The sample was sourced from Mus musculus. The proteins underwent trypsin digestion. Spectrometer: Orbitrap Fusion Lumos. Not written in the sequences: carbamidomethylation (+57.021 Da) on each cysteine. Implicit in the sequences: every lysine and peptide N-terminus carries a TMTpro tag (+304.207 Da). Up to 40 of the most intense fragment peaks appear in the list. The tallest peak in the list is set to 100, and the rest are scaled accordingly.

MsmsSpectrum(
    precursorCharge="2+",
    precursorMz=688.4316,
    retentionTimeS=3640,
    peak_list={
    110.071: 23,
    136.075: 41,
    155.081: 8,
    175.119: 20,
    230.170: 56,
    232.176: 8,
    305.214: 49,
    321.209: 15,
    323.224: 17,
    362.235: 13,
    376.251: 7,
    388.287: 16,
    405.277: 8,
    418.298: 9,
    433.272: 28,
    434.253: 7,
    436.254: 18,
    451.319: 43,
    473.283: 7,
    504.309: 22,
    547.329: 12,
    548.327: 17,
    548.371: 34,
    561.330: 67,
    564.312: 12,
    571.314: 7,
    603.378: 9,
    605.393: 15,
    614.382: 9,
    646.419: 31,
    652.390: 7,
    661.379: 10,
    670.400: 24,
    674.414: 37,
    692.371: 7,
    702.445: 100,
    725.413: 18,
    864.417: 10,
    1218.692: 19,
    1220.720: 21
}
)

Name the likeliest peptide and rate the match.
GAAGLPGPK - 99%

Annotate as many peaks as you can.
155.08: internal PG; 305.21: intact tag; 362.24: b1; 405.28: a2; 433.27: b2; 451.32: y1; 504.31: b3; 548.37: y2; 561.33: b4; 605.39: y3; 646.42: a5; 674.41: b5; 702.45: y4

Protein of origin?
Collagen alpha-1(I) chain (Col1a1, P11087), residues 723 to 731.

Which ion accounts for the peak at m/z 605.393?
m/z 605.393 corresponds to y3, i.e. the last 3 residues (GPK), charge 1+.